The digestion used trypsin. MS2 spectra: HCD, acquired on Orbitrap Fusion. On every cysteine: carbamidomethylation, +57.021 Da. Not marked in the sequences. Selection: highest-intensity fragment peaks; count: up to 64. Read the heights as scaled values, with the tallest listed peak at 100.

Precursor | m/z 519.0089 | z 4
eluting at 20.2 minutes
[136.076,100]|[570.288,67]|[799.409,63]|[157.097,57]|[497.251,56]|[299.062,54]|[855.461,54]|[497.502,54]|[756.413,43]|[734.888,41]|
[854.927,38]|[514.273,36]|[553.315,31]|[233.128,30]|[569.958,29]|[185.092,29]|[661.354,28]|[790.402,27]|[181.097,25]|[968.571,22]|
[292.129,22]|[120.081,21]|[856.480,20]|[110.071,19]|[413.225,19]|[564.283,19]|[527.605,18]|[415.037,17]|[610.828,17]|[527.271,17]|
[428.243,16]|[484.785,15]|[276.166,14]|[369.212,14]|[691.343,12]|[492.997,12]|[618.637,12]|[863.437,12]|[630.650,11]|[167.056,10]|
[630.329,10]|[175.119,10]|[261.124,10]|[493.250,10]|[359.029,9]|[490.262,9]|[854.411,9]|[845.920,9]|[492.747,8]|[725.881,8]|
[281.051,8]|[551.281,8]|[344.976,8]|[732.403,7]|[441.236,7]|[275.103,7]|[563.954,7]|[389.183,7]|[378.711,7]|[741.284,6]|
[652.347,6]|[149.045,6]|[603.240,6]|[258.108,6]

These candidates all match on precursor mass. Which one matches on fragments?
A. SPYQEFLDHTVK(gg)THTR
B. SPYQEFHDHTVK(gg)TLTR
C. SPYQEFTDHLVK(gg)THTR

Answer: C

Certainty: secure, 99%
Peak labels: 110.071 immonium H, 120.081 immonium F, 136.076 immonium Y, 157.097 a2, 175.119 y1, 185.092 b2, 233.128 int. PY-CO, 258.108 int. QE, 261.124 int. PY, 276.166 y2, 292.129 int. YQ, 369.212 y8 3+, 378.711 y5 2+, 389.183 int. PYQ, 413.225 y3, 428.243 y6 2+, 441.236 y10 3+, 484.785 y7 2+, 490.262 y11 3+, 497.251 y4-NH3, 514.273 y4, 553.315 y8 2+, 610.828 y9 2+, 652.347 y10-H2O 2+, 661.354 y10 2+, 725.881 y11-H2O 2+, 734.888 y11 2+, 756.413 y5, 790.402 y12-H2O 2+, 799.409 y12 2+, 854.927 y13-NH3 2+, 863.437 y13 2+, 968.571 y7